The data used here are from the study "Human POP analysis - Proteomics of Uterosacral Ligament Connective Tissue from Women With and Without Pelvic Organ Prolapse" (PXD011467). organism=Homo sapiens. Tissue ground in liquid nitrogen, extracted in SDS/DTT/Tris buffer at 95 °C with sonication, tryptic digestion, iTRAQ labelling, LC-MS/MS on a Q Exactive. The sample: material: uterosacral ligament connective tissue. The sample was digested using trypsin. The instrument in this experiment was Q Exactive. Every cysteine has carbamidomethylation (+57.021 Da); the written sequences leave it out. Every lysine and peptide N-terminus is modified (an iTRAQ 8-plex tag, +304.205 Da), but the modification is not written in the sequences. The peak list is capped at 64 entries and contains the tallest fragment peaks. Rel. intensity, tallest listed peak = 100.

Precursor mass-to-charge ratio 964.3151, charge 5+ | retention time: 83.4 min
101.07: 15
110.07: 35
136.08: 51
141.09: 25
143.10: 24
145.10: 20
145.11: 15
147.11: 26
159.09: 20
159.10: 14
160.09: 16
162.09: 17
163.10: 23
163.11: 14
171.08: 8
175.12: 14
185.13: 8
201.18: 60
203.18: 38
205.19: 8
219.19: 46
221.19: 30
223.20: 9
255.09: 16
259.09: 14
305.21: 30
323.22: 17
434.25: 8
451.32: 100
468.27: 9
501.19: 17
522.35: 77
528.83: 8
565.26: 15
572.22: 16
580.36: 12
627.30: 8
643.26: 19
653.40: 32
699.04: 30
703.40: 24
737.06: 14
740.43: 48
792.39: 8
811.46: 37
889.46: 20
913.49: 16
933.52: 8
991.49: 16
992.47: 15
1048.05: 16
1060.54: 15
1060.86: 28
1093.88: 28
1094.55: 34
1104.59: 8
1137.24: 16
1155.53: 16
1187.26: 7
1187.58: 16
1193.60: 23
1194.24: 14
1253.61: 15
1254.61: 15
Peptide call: YGVKPHDIFEANDLFENTNHTQVQSTLLALASMAK with an M+2 precursor
ID confidence: tentative
Also possible: YGVKPHDIFEANDLFENTNHTQVQ(deam)STLLALASMAK with an M+1 precursor (doubtful); YGVKPHDIFEANDLFENTNHTQ(deam)VQSTLLALASMAK with an M+1 precursor (doubtful); YGVKPHDIFEANDLFENTN(deam)HTQVQSTLLALASMAK with an M+1 precursor (doubtful)
The 1 Da shift has two readings: isotope or deamidation.
Protein's organism: Homo sapiens
Neutral mass: 4816.539 Da (M+2 peak)
Peak assignments, assuming the first: 451.32: y1, 522.35: y2, 136.08: immonium Y, 740.43: y4, 811.46: y5, 110.07: immonium H, 653.40: y3, 305.21: cleaved tag, 699.04: b13³⁺, 703.40: b7²⁺, 1048.05: b13²⁺, 1060.54: b22³⁺, 101.07: immonium Q, 468.27: b1, 933.52: b11²⁺, 528.83: b4²⁺, 1104.59: b14²⁺